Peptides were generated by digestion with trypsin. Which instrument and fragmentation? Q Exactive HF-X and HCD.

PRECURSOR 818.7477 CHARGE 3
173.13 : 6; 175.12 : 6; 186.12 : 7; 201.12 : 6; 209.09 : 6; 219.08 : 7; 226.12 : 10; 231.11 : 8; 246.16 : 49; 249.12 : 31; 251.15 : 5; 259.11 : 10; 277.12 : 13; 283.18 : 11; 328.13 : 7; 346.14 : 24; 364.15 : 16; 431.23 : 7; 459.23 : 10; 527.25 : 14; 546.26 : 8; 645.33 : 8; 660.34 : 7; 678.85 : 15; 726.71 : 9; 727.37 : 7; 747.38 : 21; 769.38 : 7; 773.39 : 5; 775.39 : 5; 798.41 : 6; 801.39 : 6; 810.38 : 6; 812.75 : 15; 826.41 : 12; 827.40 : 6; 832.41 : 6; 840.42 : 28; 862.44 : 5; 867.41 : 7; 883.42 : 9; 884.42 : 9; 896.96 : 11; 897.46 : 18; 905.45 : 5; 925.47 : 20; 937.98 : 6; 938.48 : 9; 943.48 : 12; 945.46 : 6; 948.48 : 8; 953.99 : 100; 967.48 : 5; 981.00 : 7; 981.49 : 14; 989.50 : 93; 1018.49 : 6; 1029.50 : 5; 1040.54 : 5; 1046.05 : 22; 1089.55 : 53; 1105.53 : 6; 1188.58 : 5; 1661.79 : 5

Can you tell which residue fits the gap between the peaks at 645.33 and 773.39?
The match is glutamine (Q): gap 128.06, residue mass 128.06.

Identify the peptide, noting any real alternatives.
EFSLAGGIWHGRAEGLQVGQDAR
Confidence: very high

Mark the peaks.
* 173.13 = int. SL-28
* 175.12 = y1
* 201.12 = int. SL
* 246.16 = y2
* 249.12 = a2
* 259.11 = b2-18
* 277.12 = b2
* 346.14 = b3-18
* 364.15 = b3
* 459.23 = b4-18
* 546.26 = y5
* 645.33 = y6
* 678.85 = y13^2
* 726.71 = y21^3
* 747.38 = y14^2
* 773.39 = y7
* 775.39 = b8
* 812.75 = parent-18^3
* 832.41 = b16-18^2
* 840.42 = y15^2
* 896.96 = y16^2
* 897.46 = y16^2 iso1
* 905.45 = b17^2
* 925.47 = y17^2
* 943.48 = y9
* 945.46 = y18-17^2
* 953.99 = y18^2
* 981.00 = y19-17^2
* 981.49 = y19-17^2 iso1
* 989.50 = y19^2
* 1046.05 = y20^2
* 1089.55 = y21^2